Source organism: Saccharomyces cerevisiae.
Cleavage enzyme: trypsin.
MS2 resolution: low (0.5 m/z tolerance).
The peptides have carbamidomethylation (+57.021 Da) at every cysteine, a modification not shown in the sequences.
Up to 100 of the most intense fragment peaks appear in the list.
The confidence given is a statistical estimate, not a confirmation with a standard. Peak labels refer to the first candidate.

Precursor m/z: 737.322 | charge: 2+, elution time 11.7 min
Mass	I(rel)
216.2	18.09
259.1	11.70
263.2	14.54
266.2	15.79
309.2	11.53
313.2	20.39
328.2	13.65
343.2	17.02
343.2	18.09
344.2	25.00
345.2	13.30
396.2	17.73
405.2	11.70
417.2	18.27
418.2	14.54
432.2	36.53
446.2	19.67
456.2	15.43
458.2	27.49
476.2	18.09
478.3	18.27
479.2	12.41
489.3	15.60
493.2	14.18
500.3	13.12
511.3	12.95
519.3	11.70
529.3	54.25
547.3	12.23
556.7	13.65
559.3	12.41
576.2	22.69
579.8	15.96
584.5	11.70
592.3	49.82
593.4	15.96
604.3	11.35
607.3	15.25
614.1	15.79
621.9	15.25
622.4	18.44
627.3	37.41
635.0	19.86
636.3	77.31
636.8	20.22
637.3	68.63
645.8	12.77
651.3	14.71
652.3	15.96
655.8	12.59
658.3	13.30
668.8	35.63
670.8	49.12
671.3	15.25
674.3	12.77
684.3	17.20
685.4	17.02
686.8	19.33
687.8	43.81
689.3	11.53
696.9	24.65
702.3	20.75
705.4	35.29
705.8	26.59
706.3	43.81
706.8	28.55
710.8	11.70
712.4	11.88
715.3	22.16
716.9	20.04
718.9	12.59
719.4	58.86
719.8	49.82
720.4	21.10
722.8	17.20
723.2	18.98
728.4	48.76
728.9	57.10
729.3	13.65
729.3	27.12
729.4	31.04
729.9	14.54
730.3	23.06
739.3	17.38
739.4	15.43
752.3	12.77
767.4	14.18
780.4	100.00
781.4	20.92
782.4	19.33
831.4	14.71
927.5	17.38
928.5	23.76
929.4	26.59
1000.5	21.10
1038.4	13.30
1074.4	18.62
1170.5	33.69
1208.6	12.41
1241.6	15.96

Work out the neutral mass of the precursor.
In daltons, 1472.629, from (m/z − 1.00728) × 2.

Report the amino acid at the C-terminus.
Lysine, symbol K.

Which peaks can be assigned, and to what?
y(4) 478.3 | y(5) +N 592.3 | y(7) +GM 780.4 | y(8) +M[Oxidation] 927.5 | y(11) +GDA 1170.5 | y(12)²⁺ +T 636.3 | b(5) 476.2 | b(6) +A 547.3 | y(2)-H2O 216.2 | b(4)-H2O 343.2 | b(5)-H2O 458.2 | b(6)-H2O 529.3 | a(6) 519.3 | precursor-H2O²⁺ 728.4 | y(5) iso1 593.4 | y(7) iso1 781.4

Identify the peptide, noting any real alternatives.
TTTGDAM[Oxidation]GMNMISK
Confidence: almost certain

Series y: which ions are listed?
y4, y5, y7, y8, y11 and y12.

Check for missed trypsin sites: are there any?
Zero missed sites.